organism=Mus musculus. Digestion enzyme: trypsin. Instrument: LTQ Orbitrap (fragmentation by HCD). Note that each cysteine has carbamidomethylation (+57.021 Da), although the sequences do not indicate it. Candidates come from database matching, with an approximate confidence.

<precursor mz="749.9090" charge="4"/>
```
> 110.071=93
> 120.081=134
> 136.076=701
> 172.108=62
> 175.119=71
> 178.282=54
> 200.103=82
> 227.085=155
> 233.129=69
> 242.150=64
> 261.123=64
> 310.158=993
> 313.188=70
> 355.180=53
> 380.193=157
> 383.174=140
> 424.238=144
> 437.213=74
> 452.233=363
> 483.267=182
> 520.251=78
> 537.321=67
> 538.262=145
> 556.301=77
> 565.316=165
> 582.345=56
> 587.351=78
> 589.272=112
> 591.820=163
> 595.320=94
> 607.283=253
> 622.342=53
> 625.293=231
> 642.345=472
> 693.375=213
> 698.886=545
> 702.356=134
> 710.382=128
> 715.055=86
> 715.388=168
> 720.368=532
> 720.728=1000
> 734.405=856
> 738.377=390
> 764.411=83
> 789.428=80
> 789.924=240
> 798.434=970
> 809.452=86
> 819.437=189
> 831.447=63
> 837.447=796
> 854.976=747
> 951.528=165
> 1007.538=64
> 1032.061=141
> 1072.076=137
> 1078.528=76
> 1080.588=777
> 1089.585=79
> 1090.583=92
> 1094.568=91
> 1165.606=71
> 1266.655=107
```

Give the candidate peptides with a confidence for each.
ELHGTSIVPK[+226.0776]LQAITASSANLRPNPR
Probability correct: 90%

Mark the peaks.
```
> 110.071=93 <Imm-H>
> 120.081=134 <unassigned>
> 136.076=701 <unassigned>
> 172.108=62 <internal QA-CO>
> 175.119=71 <y1+>
> 178.282=54 <unassigned>
> 200.103=82 <internal QA>
> 227.085=155 <unassigned>
> 233.129=69 <unassigned>
> 242.150=64 <internal LQ>
> 261.123=64 <unassigned>
> 310.158=993 <unassigned>
> 313.188=70 <internal LQA>
> 355.180=53 <unassigned>
> 380.193=157 <b3+>
> 383.174=140 <unassigned>
> 424.238=144 <internal PK[+226.0776]-CO>
> 437.213=74 <b4+>
> 452.233=363 <internal PK[+226.0776]>
> 483.267=182 <y4+>
> 520.251=78 <b5-H2O+>
> 537.321=67 <unassigned>
> 538.262=145 <b5+>
> 556.301=77 <y10++>
> 565.316=165 <internal PK[+226.0776]L>
> 582.345=56 <unassigned>
> 587.351=78 <unassigned>
> 589.272=112 <unassigned>
> 591.820=163 <y11++>
> 595.320=94 <unassigned>
> 607.283=253 <b6-H2O+>
> 622.342=53 <y5-NH3+>
> 625.293=231 <b6+>
> 642.345=472 <y12++>
> 693.375=213 <internal PK[+226.0776]LQ>
> 698.886=545 <y13++>
> 702.356=134 <unassigned>
> 710.382=128 <a7+>
> 715.055=86 <unassigned>
> 715.388=168 <unassigned>
> 720.368=532 <b7-H2O+>
> 720.728=1000 <y18+++>
> 734.405=856 <y14++>
> 738.377=390 <b7+>
> 764.411=83 <internal PK[+226.0776]LQA>
> 789.428=80 <y15-H2O++>
> 789.924=240 <y15-NH3++>
> 798.434=970 <y15++>
> 809.452=86 <a8+>
> 819.437=189 <b8-H2O+>
> 831.447=63 <unassigned>
> 837.447=796 <b8+>
> 854.976=747 <y16++>
> 951.528=165 <unassigned>
> 1007.538=64 <y9-NH3+>
> 1032.061=141 <y17++>
> 1072.076=137 <y18-NH3++>
> 1078.528=76 <unassigned>
> 1080.588=777 <y18++>
> 1089.585=79 <unassigned>
> 1090.583=92 <unassigned>
> 1094.568=91 <y10-NH3+>
> 1165.606=71 <y11-NH3+>
> 1266.655=107 <y12-NH3+>
```